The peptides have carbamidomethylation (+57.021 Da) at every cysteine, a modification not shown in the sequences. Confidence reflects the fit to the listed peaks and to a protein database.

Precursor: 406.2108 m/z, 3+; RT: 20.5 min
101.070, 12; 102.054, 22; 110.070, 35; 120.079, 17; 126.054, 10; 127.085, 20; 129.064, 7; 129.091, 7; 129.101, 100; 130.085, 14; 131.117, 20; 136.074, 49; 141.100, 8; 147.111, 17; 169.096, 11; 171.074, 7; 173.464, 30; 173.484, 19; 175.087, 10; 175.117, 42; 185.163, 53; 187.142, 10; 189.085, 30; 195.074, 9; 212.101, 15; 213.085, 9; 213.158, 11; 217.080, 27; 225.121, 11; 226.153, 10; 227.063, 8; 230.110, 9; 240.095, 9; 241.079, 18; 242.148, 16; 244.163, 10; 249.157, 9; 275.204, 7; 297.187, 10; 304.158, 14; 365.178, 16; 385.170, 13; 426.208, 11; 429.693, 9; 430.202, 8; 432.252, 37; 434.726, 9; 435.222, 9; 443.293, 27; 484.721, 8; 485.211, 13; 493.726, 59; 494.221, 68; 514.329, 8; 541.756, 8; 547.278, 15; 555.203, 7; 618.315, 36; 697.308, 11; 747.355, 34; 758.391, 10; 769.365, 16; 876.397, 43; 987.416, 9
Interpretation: VLQEEADKER (prob. 99%)
Modified residues: none; Calculated mass: 1215.6095 Da; Precursor error: +0.9 ppm; Share of listed intensity explained: 38%; Cleavages seen: 8 of 9; Neutral mass: 1215.611 Da; Residues the ladder does not order: V1-L2
Assignments: 494.221: y8-NH3++, 493.726: y8-H2O++, 185.163: a2, 876.397: y7, 175.117: y1, 432.252: y3, 618.315: y5, 747.355: y6, 102.054: Imm-E, 365.178: y6-H2O++, 547.278: y4, 304.158: y2, 101.070: Imm-Q, 213.158: b2, 429.693: y7-H2O++

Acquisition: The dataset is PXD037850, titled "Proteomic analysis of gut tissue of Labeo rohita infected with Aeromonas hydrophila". Sample species: Labeo rohita. Sample conditions: material: intestine tissue; treatment: vehicle (PBS injection); time: 48 hours post infection. The proteins were cleaved with trypsin. MS/MS on Orbitrap Fusion, fragmentation by HCD.